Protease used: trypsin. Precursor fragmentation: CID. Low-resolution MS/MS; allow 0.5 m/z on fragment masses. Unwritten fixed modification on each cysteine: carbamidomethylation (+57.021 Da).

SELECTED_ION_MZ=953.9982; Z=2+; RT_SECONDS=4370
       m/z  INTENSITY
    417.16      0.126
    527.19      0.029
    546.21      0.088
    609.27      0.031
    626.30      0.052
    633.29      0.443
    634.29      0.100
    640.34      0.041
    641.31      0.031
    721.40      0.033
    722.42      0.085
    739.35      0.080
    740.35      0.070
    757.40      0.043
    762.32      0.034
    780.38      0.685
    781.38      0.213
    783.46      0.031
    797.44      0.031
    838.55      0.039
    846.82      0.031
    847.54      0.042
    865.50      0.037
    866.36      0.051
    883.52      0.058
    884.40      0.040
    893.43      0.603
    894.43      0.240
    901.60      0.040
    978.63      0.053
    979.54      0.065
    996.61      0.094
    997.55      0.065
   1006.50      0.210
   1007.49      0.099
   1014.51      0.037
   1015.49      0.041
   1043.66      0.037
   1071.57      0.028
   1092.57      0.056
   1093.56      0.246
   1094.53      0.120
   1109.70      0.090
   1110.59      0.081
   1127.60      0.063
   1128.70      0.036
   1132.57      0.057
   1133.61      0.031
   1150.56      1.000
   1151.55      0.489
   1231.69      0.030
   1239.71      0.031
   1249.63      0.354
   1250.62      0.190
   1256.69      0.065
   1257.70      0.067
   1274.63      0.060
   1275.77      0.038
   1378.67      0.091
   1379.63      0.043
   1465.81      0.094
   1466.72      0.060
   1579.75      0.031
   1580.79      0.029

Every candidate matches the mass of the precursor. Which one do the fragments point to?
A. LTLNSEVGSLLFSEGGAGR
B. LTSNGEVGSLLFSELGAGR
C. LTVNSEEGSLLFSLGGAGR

Candidate A.

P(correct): 99%
Peak identities: y12 = 1150.56, y8 = 780.38, y9 = 893.43, y12 M+1 = 1151.55, y7 = 633.29, y13 = 1249.63, y11 = 1093.56, y9 M+1 = 894.43, y8 M+1 = 781.38, y10 = 1006.50, y13 M+1 = 1250.62, y5 = 417.16, y11 M+1 = 1094.53, y7 M+1 = 634.29, y10 M+1 = 1007.49, y15 = 1465.81, b10-H2O = 996.61, y14 = 1378.67, b11-H2O = 1109.70, y6 = 546.21, b7-H2O = 739.35, b12-NH3 = 1257.70, b12-H2O = 1256.69, b11 = 1127.60, b12 = 1274.63, y15 M+1 = 1466.72, b9-H2O = 883.52, y12-H2O = 1132.57, y14 M+1 = 1379.63, b7 = 757.40, b6-H2O = 640.34, b12 M+1 = 1275.77, b10 = 1014.51, b11 M+1 = 1128.70, y8-H2O = 762.32, y16 = 1579.75, b8-NH3 = 797.44, y13-H2O = 1231.69, y16 M+1 = 1580.79